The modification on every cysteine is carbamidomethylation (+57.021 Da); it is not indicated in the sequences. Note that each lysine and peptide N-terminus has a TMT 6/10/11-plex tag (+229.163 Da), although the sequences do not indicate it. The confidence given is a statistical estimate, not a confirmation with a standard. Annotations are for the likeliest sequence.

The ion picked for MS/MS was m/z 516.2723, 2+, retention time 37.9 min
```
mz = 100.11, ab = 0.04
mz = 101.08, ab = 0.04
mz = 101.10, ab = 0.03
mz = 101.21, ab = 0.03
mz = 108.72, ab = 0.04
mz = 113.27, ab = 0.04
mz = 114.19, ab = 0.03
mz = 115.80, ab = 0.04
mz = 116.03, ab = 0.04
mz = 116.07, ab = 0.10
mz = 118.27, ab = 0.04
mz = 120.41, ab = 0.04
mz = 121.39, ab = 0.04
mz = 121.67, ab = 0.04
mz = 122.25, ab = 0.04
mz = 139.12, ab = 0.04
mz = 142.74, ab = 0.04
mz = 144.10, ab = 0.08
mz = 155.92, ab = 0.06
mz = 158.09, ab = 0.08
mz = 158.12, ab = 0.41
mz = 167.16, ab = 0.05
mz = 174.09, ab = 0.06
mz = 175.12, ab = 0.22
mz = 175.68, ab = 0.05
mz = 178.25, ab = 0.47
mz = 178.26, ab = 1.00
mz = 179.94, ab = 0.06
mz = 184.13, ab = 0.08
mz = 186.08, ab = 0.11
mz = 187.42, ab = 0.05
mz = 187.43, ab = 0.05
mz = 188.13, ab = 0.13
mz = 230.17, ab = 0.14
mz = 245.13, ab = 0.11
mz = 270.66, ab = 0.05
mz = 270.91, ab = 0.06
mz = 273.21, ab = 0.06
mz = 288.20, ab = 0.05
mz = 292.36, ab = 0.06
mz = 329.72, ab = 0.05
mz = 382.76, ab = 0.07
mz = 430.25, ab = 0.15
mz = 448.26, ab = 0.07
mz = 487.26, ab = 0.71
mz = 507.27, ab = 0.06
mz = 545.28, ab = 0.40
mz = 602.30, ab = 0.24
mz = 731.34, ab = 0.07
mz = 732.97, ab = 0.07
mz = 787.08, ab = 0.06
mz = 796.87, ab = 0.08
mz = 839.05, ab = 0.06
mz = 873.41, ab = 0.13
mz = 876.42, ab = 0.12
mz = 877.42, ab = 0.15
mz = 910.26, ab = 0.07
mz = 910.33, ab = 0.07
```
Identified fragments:
175.12 → y(1) +R
487.26 → y(5)
731.34 → y(7) +ED
430.25 → b(2) +AE
545.28 → b(3) +D
602.30 → b(4) +G
158.09 → y(1)-NH3
245.13 → y(2)-NH3
273.21 → a(1)
507.27 → parent-H2O++
230.17 → intact tag
First choice: AEDGPASR
Conf.: probable
Elemental formula: C39[13C]4H71N12[15N]O16
Theoretical neutral mass: 1030.5246 Da
Intensity explained: 33%
From protein: Carbon monoxide dehydrogenase (Dhaf_2798, B8FXA3)
Position in protein: 80-87
Species: Desulfitobacterium hafniense
Precursor neutral mass: 1030.530 Da

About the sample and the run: Sample organism: Desulfitobacterium hafniense DCB-2. Sample details: strain: DCB-2; material: cells; extract: OFF-Gel peptide fraction; fraction: 01. The sample was digested using trypsin. The measurements used Orbitrap Fusion Lumos as the mass spectrometer and HCD for fragmentation.